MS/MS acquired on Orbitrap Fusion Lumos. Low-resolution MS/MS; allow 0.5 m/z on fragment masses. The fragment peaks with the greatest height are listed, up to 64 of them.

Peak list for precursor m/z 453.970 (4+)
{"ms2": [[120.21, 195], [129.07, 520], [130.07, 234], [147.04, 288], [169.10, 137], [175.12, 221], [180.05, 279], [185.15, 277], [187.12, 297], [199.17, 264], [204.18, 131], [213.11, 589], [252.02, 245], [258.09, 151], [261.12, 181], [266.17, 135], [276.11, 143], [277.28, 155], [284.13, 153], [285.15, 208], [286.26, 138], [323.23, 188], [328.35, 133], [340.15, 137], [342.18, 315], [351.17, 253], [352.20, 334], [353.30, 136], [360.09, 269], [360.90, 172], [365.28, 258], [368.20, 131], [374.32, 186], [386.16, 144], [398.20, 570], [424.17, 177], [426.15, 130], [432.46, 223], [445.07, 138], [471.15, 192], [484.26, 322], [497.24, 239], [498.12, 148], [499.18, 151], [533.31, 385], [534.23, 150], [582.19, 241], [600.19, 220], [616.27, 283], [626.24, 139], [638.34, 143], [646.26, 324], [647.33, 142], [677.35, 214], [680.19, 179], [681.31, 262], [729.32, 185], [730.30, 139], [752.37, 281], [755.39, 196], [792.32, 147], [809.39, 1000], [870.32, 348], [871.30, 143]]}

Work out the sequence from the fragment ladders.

From precursor m/z 453.970 and charge 4+, the neutral mass comes to 1811.851 Da.

y ladder, starting at 19.018 for water plus a proton, read from the C-terminus:
y1 147.04: +128.02 = K/Q
y2 284.13: +137.09 = H
y(n) 398.20: +114.07 = tentatively N, or G + G
y(n) 497.24: +99.04 = V
y(n) 626.24: +129.00 = E
y(n) 755.39: +129.15 = E
y(n) 870.32: +114.93 = D
Subtract the last y ion from the whole peptide (MH+): 942.54 = an unassigned stretch

The b ions, taken from the N-terminus, build up from a proton (1.007):
b(n) 352.20: +351.19 = an unassigned stretch
b(n) 499.18: +146.98 = tentatively F, or M(+15.99)
b(n) 600.19: +101.01 = T

The complement of y 870.32 lies 343.36 from b 600.19: an unassigned stretch

What the steps support is [gap 351.19][gap 146.98]T[gap 343.36]DEEV[gap 114.07]H(K/Q); they leave the rest open.

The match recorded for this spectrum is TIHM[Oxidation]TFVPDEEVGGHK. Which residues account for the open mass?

Gap 351.19 -> TIH (351.191)
Gap 146.98 -> M[Oxidation] (147.035)
Gap 343.36 -> FVP (343.190)
Gap 114.07 -> GG (114.043)
Peptide mass: 1811.851 Da (calculated).

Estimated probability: 0.99
Peak annotations: 147.04 [y1] | 284.13 [y2] | 398.20 [y4] | 497.24 [y5] | 626.24 [y6] | 755.39 [y7] | 870.32 [y8] | 484.26 [y9^2] | 352.20 [b3] | 499.18 [b4] | 600.19 [b5] | 374.32 [b6^2] | 129.07 [y1-18] | 266.17 [y2-18] | 582.19 [b5-18] | 729.32 [b6-18] | 187.12 [a2] | 871.30 [y8+i]